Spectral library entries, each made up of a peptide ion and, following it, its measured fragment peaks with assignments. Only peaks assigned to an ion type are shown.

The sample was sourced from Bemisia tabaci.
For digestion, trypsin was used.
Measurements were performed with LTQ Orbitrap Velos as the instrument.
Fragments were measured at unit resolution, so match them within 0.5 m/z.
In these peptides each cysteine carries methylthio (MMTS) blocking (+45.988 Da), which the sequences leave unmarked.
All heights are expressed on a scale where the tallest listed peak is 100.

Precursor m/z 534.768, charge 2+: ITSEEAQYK
```text
187.17   7 a2
197.18   3 b2-H2O
215.15   15 b2
431.33   3 b4
509.30   8 y4
510.35   2 y4 iso1
525.73   66 precursor-H2O²⁺
560.24   2 b5
631.44   2 b6
638.26   12 y5
639.32   2 y5 iso1
759.31   4 b7
767.31   8 y6
768.34   2 y6 iso1
836.33   6 y7-H2O
854.30   100 y7
855.31   24 y7 iso1
905.30   2 b8-NH3
955.30   12 y8
956.31   3 y8 iso1
```
Estimated probability: 90%